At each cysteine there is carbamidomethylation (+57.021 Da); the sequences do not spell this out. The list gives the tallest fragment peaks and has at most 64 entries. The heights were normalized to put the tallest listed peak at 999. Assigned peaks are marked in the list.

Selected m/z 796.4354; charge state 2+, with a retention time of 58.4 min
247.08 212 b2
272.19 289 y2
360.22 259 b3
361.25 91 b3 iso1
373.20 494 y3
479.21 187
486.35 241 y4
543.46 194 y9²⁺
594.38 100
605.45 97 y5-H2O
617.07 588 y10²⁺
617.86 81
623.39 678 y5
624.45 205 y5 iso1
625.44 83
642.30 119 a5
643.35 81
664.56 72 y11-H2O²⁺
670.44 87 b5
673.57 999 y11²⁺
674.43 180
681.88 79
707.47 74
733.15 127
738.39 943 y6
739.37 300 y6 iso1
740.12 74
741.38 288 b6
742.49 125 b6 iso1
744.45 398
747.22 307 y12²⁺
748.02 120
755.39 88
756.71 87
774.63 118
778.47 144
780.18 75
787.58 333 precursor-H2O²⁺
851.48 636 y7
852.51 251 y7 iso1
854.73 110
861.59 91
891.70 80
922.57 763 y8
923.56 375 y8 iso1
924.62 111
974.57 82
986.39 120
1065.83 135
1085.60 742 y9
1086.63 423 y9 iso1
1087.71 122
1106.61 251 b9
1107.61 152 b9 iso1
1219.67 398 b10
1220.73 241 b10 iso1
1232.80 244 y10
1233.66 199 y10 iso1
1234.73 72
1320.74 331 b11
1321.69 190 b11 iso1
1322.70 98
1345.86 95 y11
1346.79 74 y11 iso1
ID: VFLFYAIDHITPR
Estimated probability: 0.99
Molecular formula: C78H114N18O18 | Monoisotopic mass: 1590.8558 Da | Error: +0.2 ppm | Intensity explained: 80% | Bonds covered: 11 of 12 | Precursor neutral mass: 1590.856 Da

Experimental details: Sample: Trypanosoma brucei brucei TREU927. The sample: strain: TREU927; material: affinity-purified mitoribosomal small subunit assembly intermediate. The digest was prepared with trypsin. Instrument used: LTQ Orbitrap Elite. Low-resolution MS/MS; allow 0.5 m/z on fragment masses.